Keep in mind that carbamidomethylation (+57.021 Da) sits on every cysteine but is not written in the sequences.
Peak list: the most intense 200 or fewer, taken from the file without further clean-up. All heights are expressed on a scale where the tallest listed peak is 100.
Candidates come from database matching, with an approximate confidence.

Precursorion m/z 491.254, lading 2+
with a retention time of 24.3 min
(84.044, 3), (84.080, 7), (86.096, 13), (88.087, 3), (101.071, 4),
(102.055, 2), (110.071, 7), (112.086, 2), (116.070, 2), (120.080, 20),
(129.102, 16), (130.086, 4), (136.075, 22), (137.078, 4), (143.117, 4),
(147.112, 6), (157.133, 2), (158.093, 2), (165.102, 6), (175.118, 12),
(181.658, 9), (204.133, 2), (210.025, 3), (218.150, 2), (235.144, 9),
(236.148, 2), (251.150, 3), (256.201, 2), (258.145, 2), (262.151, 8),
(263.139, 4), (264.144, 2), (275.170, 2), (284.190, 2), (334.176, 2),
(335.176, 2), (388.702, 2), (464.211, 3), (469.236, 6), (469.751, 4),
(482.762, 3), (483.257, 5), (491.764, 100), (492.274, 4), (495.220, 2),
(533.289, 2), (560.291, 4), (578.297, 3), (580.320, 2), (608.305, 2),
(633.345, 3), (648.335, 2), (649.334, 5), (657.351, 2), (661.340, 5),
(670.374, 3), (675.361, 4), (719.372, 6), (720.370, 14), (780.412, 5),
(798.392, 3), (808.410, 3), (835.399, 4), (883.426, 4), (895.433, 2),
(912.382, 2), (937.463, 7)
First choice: VYAALSDSR
ID confidence: very likely
Formula: C42H68N12O15
Monoisotopic mass: 980.4927 Da
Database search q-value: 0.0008
From protein: Serine/threonine-protein kinase MRCK gamma (Cdc42bpg, Q80UW5)
Position in protein: 968-976
Organism: Mus musculus
Stretches of unproven order: V1-Y2, A4-L5, S6-D7
Peak annotations: [(175.118, "y1"), (262.151, "y2"), (464.211, "y4"), (648.335, "y6"), (719.372, "y7"), (263.139, "b2"), (334.176, "b3"), (720.370, "b7"), (158.093, "y1-NH3"), (235.144, "a2"), (86.096, "immonium L/I"), (112.086, "immonium R-NH3"), (136.075, "immonium Y"), (137.078, "immonium Y M+1"), (236.148, "a2 M+1")]

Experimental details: The sample was prepared from Mus musculus. Conditions of this sample: material: keratinocytes; genotype: Cre-inducible TurboID-MAP3K1 transgenic. Enzymatic digestion was performed using trypsin. Fragment spectra were generated by HCD and measured on Orbitrap Eclipse.